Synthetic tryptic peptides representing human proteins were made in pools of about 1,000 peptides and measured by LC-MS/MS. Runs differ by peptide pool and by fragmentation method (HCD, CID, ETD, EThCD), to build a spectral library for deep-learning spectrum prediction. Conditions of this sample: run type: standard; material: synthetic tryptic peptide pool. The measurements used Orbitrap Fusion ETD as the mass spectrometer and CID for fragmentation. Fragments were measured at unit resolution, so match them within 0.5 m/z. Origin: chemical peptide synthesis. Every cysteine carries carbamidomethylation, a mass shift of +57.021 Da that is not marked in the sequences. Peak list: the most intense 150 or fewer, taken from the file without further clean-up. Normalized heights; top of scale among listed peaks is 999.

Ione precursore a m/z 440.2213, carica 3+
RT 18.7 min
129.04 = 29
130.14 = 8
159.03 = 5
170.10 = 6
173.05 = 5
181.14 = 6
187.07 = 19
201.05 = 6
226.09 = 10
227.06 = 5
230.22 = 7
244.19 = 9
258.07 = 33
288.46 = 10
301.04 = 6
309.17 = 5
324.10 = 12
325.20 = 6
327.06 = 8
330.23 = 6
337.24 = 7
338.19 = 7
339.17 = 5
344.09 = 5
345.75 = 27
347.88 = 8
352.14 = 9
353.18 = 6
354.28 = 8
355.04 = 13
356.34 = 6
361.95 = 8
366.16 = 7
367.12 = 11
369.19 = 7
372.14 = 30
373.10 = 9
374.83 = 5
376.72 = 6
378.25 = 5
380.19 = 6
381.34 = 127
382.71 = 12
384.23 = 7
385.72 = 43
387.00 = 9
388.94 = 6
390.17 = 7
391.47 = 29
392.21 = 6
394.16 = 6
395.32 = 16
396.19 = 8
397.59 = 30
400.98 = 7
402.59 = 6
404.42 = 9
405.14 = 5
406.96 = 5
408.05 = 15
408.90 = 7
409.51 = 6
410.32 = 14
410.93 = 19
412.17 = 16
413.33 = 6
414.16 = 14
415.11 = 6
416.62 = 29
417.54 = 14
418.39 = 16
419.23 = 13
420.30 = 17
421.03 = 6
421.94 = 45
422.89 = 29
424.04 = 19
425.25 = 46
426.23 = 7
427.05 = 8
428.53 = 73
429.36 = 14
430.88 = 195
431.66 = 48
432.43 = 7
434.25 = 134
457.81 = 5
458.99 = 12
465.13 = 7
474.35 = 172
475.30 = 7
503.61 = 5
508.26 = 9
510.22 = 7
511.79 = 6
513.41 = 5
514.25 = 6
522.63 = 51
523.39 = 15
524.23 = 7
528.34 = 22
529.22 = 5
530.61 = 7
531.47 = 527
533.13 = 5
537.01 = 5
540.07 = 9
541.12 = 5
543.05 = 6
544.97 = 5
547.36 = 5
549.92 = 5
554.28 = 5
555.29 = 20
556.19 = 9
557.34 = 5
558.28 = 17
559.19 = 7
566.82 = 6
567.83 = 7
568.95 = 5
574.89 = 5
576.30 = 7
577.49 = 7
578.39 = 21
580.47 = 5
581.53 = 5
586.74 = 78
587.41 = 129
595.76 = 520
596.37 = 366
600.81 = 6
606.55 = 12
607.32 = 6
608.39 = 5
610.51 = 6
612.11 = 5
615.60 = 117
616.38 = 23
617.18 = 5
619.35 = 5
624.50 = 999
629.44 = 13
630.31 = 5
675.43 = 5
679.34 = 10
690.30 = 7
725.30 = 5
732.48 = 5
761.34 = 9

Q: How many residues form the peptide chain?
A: It contains 12 residues.

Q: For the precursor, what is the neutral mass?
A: 1317.642 Da, which is the difference m/z − 1.00728 multiplied by 3.

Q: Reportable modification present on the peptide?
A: The answer is no.

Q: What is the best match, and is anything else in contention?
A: AGENSVANWRSK (prob. 99%)

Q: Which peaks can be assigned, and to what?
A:
b3 258.07
y5++ 345.75
y6++ 381.34
y7++ 430.88
precursor-H2O+++ 434.25
y8++ 474.35
y9++ 531.47
y10++ 595.76
y11-H2O++ or y11-NH3++ 615.60
y11++ 624.50